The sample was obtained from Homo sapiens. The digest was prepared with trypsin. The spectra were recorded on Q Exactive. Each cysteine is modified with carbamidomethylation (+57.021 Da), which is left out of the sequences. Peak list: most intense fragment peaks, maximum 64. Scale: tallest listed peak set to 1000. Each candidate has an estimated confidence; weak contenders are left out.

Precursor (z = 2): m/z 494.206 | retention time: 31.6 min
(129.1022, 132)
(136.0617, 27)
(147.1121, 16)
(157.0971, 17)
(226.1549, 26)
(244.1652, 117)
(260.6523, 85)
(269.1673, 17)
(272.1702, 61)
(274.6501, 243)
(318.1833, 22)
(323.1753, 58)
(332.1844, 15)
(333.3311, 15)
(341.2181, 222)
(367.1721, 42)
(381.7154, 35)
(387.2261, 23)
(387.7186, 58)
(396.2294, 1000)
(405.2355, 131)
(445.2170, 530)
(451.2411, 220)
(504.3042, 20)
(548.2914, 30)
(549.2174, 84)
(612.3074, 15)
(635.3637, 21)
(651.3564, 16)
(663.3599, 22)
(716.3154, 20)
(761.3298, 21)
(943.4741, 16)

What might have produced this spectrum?
GVS(+79.97)RS(+79.97)PPK
Confidence: 0.99
Other candidates: none close

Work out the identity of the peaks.
129.1022 a2 | 147.1121 y1 | 157.0971 b2 | 226.1549 y2-18 | 244.1652 y2 | 341.2181 y3 | 367.1721 y6-98^2 | 445.2170 prec-98^2 | 549.2174 b5-98

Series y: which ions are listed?
y1, y2 and y3.